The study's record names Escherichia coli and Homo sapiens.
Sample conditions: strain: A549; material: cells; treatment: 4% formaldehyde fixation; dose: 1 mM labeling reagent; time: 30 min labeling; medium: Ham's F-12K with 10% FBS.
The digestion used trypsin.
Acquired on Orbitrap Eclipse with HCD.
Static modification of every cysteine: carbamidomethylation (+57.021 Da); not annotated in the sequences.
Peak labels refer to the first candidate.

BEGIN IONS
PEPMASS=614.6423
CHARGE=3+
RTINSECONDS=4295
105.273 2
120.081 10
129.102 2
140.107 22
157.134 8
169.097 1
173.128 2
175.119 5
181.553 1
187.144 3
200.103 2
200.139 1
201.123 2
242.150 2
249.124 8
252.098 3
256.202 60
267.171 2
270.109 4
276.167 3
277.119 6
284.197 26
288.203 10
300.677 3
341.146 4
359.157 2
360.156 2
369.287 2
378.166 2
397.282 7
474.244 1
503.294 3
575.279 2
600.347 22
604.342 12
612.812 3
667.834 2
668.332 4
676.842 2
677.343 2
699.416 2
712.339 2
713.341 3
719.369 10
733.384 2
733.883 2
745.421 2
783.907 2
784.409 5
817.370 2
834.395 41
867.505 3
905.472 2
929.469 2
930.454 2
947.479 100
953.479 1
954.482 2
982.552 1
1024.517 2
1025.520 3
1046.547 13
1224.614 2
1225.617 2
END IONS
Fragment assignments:
y2 288.20
immonium F 120.08
a2 249.12
b2 277.12
y1 175.12
y6 712.34
b3 378.17
b3-18 360.16
y5 575.28
y9 1024.52
y8 953.48
Possible identities:
* FETLQAQAGK(prop)HGDDLR, moderate
Measured neutral mass: 1840.905 Da